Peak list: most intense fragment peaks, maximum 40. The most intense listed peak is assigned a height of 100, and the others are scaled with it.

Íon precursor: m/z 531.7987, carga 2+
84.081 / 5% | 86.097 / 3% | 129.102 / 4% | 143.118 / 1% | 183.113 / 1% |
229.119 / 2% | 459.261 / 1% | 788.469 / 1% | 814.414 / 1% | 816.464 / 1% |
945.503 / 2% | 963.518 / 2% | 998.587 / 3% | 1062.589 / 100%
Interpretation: KLM[Oxidation]EKGIEV (confidence 90%)
Modifications: oxidation on M3; Molecular formula: C46H83N11O15S; Backbone bonds with an ion: 2 of 8; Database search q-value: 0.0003; Source protein: Glutathione S-transferase C-terminal domain-containing protein (GSTCD, Q8NEC7); Position in protein: 380-388; Taxon: Homo sapiens; Neutral mass: 1061.583 Da; Residues whose order the peaks leave open: K1-I7
Peak assignments:
- precursor, 1062.59
- Imm-K-NH3, 84.08
- Imm-L/I, 86.10
- y2-H2O, 229.12
- b8, 945.50
- a7, 788.47
- b7, 816.46

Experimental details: Taxonomy: Homo sapiens. Sample conditions: run type: fraction series; strain: SK-N-MC expressing HLA-A*02:01; material: cells; health: Ewing sarcoma; treatment: untreated; extract: HLA class I peptides (bb7.2 immunoprecipitation); fraction: 7. No protease was added before measurement. The mass spectrometer used for acquisition was Orbitrap Fusion.